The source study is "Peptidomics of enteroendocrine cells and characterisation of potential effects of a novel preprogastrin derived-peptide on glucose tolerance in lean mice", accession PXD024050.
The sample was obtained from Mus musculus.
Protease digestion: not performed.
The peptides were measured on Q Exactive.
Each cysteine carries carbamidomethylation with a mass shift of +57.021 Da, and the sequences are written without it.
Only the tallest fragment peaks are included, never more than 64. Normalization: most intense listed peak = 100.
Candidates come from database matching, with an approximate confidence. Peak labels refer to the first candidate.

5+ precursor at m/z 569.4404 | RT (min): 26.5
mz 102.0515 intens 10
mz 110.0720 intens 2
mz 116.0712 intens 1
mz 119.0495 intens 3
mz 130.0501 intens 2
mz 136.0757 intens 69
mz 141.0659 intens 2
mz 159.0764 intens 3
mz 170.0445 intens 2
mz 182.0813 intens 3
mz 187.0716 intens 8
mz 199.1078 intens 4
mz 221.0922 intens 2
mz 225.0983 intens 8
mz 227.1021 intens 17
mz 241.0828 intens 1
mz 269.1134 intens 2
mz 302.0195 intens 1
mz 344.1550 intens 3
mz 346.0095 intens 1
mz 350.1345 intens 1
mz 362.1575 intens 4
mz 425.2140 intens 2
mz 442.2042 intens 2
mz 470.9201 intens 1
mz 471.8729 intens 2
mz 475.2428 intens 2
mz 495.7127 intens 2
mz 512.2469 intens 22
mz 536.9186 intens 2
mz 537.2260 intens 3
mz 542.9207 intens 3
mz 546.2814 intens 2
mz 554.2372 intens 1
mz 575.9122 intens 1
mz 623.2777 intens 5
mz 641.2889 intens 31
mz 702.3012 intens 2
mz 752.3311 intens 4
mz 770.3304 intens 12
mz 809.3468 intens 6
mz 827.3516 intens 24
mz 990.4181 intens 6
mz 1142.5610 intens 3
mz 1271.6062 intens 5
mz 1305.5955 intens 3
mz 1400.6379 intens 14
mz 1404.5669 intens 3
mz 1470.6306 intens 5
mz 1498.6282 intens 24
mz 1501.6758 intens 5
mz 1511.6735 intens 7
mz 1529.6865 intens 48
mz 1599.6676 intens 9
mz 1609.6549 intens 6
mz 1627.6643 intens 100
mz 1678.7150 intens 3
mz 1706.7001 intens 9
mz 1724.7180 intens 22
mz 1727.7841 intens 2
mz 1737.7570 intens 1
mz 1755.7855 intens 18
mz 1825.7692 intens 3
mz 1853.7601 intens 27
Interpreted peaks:
1853.76 → y15
990.42 → b9
1706.70 → b15
241.08 → b2-H2O
ID: EEALCSTQACPEGWSLWSEWGVCT, low
Measured neutral mass: 2842.166 Da